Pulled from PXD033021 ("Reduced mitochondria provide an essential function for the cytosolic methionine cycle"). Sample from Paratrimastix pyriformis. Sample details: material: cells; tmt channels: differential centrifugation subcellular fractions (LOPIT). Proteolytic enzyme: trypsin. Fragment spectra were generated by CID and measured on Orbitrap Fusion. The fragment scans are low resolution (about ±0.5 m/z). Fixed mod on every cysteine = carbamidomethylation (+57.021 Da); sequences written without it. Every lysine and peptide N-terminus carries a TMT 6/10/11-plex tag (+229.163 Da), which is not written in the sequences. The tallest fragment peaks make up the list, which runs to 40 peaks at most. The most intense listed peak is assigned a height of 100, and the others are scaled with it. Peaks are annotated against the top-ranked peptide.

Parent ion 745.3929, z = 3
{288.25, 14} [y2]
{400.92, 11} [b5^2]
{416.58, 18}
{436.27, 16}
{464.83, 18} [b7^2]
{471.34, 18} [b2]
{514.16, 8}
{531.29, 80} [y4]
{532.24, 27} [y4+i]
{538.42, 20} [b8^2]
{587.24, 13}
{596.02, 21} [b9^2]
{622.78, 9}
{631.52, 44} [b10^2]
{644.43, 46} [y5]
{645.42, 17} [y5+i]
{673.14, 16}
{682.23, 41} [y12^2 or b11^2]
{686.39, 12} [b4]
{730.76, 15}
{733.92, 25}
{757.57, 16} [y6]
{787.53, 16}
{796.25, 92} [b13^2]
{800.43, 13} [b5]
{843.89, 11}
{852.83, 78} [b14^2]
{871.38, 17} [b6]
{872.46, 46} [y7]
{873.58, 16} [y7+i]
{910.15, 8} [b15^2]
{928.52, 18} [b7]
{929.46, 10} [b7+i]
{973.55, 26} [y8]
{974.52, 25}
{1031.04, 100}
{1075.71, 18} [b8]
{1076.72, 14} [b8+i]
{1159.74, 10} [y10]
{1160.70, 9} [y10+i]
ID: QLSQNAGFDATDILDQLR
Posterior probability: 0.99
Elemental formula: C93[13C]4H157N26[15N]O33; Calculated mass: 2233.1542 Da; Precursor mass error: +1.2 ppm; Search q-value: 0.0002; Protein: T-complex protein 1 subunit eta (PAPYR_10108, A0ABQ8U6R9)